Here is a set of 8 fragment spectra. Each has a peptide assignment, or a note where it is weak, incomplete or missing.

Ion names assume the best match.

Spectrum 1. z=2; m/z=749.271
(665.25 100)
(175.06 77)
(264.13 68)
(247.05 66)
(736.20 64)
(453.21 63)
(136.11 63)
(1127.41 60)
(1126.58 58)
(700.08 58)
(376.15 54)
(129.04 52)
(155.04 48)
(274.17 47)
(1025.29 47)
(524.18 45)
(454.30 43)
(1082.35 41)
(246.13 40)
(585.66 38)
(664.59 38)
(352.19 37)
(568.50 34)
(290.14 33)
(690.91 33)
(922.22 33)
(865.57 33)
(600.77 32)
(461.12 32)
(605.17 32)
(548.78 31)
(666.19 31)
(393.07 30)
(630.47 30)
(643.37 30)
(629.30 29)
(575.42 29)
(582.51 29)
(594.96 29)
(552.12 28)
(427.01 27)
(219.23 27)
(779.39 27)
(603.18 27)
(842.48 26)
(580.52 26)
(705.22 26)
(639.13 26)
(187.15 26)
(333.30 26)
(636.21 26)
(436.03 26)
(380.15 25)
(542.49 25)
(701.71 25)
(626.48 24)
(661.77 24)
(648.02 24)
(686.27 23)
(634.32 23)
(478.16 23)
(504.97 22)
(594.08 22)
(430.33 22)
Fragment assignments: imm Y (136.11) | y1 (175.06) | a2 (264.13) | b2-H2O (274.17) | y2 (290.14) | y3 (453.21) | b4-H3PO4 (478.16) | a5 (605.17) | y11-H3PO4(2+) (636.21) | y5 (665.25) | y5 M+1 (666.19) | precursor-H3PO4(2+) (700.08) | y6 (736.20) | y8 (922.22) | y9 (1025.29)
Leading candidate: QYT[Phospho]CGEAPDYDR [probable, 95%]

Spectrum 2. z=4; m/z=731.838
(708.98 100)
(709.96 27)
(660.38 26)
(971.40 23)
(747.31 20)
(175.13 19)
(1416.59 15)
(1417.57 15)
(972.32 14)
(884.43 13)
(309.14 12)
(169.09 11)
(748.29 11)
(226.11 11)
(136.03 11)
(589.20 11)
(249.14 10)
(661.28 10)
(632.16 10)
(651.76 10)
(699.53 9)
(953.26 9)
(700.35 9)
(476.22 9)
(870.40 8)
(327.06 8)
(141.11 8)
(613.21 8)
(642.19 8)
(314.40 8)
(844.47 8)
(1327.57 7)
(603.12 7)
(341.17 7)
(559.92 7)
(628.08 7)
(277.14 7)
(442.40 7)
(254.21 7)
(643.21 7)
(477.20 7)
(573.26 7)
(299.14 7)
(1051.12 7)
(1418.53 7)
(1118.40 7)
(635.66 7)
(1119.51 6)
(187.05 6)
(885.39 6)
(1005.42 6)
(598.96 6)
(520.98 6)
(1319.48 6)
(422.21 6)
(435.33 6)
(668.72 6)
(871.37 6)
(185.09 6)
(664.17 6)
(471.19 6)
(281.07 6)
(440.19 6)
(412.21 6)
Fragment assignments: y1 (175.13) | b4-H3PO4 (341.17) | y4 (476.22) | y10(2+) (559.92) | y5 (589.20) | y6 or y13(2+) (660.38) | y14(2+) (708.98) | y7 (747.31) | y7 M+1 (748.29) | y17(2+) (844.47) | b9-H3PO4 (870.40) | b9-H3PO4 M+1 (871.37) | y8 (884.43) | y8 M+1 (885.39) | y9 or b10-H3PO4 (971.40) | y10 (1118.40) | y13 (1319.48) | y14 (1416.59) | y14 M+1 (1417.57)
Leading candidate: ATVS[Phospho]PSTDETPAGTLPGGSFSHSALSVDR [uncertain, 55%] or ATVSPSTDET[Phospho]PAGTLPGGSFSHSALSVDR [outside chance, 20%] or AT[Phospho]VSPSTDETPAGTLPGGSFSHSALSVDR [outside chance, 15%] or ATVSPS[Phospho]TDETPAGTLPGGSFSHSALSVDR [outside chance, 5%]

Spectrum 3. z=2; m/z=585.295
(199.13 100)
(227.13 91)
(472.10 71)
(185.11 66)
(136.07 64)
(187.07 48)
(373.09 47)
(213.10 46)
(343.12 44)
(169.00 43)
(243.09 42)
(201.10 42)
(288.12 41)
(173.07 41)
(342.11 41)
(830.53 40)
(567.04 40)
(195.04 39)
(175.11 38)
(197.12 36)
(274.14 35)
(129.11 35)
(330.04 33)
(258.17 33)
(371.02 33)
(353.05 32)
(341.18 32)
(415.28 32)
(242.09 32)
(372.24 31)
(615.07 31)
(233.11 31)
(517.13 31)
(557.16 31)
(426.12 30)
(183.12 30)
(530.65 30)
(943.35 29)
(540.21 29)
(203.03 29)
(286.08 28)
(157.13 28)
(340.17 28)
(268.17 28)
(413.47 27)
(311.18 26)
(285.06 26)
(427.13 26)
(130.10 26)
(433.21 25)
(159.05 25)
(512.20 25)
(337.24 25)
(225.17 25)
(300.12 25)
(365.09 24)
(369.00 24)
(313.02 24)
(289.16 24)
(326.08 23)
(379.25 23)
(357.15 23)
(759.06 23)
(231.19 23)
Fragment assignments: no assignments
Leading candidate: no reliable match

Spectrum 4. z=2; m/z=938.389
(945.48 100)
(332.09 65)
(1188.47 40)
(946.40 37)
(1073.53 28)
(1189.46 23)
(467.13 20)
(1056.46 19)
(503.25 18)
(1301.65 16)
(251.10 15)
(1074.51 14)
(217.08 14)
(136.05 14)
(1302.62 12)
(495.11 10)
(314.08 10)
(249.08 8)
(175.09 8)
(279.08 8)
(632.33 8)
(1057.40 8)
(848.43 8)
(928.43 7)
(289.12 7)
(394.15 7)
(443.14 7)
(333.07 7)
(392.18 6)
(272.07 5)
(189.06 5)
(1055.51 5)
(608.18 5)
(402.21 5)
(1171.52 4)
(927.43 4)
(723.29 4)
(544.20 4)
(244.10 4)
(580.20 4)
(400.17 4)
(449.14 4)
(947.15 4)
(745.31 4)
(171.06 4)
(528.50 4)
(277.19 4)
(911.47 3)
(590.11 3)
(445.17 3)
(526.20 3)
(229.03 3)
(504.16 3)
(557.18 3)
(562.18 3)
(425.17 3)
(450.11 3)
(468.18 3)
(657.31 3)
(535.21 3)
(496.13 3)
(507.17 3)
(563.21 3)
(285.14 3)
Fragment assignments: y1 (175.09) | a2 (189.06) | b2 (217.08) | y2-NH3 (272.07) | y2 (289.12) | b3-H2O (314.08) | b3 (332.09) | y3 (402.21) | y4 (503.25) | y4 M+1 (504.16) | b4-H2O (557.18) | y5 (632.33) | y6 (745.31) | y7 (848.43) | y8-H2O (927.43) | y8-NH3 (928.43) | y8 (945.48) | y8 M+1 (946.40) | y9-H2O (1055.51) | y9-NH3 (1056.46) | y9-NH3 M+1 (1057.40) | y9 (1073.53) | y9 M+1 (1074.51) | y10-NH3 (1171.52) | y10 (1188.47) | y10 M+1 (1189.46) | y11 (1301.65) | y11 M+1 (1302.62)
Leading candidate: TDDY[Phospho]LDQPCLETINR [probable, 85%] or T[Phospho]DDYLDQPCLETINR [outside chance, 15%]

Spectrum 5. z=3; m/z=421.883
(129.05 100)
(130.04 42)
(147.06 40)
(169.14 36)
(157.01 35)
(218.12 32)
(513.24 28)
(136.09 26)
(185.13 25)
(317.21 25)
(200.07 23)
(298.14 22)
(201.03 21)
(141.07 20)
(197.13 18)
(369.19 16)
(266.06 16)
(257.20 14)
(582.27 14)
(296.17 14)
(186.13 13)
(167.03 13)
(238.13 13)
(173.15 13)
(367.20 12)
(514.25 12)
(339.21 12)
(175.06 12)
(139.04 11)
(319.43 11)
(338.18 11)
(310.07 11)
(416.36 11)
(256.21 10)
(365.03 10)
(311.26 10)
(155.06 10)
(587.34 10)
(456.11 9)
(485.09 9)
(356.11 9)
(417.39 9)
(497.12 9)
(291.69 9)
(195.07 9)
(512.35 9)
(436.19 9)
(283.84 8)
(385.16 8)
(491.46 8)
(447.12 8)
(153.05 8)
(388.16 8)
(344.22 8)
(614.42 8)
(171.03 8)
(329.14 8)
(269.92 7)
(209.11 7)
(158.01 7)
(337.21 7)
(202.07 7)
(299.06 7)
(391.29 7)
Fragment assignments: y1-H2O (129.05) | y1 (147.06) | a2 (157.01) | b2-H2O (167.03) | b2 (185.13) | y2-H2O (200.07) | y2 (218.12) | b3-H2O (238.13) | y3 (317.21) | b4 (385.16) | y8-H3PO4(2+) (391.29) | y4 (416.36) | b5 (456.11) | y5 (513.24) | y5 M+1 (514.25)
Leading candidate: SPAEAKS[Phospho]PVVAK [probable, 95%]

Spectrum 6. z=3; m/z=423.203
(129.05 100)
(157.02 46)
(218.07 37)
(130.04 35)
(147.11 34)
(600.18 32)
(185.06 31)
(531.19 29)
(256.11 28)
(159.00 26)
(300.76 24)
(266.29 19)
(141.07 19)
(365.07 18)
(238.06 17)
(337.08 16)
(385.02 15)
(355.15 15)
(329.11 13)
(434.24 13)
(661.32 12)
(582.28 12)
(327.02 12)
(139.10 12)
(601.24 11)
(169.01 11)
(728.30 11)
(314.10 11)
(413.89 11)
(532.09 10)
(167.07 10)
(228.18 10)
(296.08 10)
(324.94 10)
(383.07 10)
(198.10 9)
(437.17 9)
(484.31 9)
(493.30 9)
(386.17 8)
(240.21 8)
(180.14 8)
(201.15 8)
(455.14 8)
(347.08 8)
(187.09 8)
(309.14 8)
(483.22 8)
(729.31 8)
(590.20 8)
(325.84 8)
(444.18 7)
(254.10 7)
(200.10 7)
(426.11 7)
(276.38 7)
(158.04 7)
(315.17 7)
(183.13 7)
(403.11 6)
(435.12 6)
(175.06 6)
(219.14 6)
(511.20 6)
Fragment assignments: y1-H2O (129.05) | y1 (147.11) | a2 (157.02) | b2-H2O (167.07) | b2 (185.06) | y2-H2O (200.10) | y2-NH3 (201.15) | y2 (218.07) | a3 (228.18) | b3-H2O (238.06) | b3 (256.11) | y5(2+) (266.29) | y6-H3PO4(2+) (300.76) | y3 (347.08) | y7(2+) (413.89) | y4 (434.24) | y10-H3PO4(2+) (493.30) | y5 (531.19) | y5 M+1 (532.09)
Leading candidate: SPASVKS[Phospho]PSEAK [probable, 85%] or SPAS[Phospho]VKSPSEAK [outside chance, 10%]

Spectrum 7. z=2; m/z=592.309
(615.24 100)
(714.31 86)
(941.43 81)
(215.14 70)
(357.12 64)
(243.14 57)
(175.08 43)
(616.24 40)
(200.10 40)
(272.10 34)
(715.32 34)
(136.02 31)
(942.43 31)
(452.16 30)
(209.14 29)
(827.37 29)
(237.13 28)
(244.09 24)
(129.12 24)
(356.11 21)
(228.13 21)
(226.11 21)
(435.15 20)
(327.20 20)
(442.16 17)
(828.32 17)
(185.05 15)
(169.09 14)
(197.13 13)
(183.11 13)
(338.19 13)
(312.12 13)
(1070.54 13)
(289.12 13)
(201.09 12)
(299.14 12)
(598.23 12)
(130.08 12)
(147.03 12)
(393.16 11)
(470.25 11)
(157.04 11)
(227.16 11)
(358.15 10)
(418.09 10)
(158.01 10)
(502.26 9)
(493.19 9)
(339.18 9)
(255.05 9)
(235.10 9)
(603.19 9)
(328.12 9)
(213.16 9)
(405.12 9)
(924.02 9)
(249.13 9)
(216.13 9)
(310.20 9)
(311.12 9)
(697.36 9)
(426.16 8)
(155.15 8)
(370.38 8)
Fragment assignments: imm Y (136.02) | y1-H2O (157.04) | y1 (175.08) | a2 (215.14) | b2 (243.14) | y2 (272.10) | b3-H2O (338.19) | b3 (356.11) | y3 (435.15) | y4-H2O (598.23) | y4 (616.24) | y5 (715.32) | y6 (828.32) | y7 (941.43) | y7 M+1 (942.43)
Leading candidate: EILIVT[Phospho]YPR [probable, 85%] or EILIVTY[Phospho]PR [outside chance, 15%]

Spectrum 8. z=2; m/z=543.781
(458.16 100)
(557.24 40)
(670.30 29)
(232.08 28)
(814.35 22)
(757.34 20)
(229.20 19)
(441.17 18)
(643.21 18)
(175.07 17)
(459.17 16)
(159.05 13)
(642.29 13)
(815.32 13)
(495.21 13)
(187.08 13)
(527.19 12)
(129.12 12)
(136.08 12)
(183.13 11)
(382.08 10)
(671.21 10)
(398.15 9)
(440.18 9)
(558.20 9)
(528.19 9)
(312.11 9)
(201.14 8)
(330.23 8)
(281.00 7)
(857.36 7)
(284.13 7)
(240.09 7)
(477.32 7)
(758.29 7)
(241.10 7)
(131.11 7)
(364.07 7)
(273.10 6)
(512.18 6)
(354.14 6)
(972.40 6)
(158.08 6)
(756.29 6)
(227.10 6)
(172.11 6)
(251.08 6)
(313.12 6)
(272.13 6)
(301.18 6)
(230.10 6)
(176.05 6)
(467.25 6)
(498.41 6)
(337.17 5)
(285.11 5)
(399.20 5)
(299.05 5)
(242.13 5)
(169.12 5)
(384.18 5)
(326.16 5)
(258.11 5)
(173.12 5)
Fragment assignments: y1-NH3 (158.08) | y1 (175.07) | a2 (201.14) | b2 (229.20) | y2 (232.08) | y4-NH3 (441.17) | y4 (458.16) | y4 M+1 (459.17) | y6 (857.36) | y7 (972.40)
Leading candidate: LDRY[Phospho]IIGR selected as M+1 [favoured, 70%] or AEEQAVRQR [outside chance, 15%]

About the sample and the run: The sample was sourced from Rattus norvegicus. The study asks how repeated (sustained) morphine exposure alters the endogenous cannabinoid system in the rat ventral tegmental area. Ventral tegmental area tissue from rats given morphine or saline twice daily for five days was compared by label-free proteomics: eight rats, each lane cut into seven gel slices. Which instrument? Orbitrap Fusion Lumos. Low-resolution MS/MS; allow 0.5 m/z on fragment masses.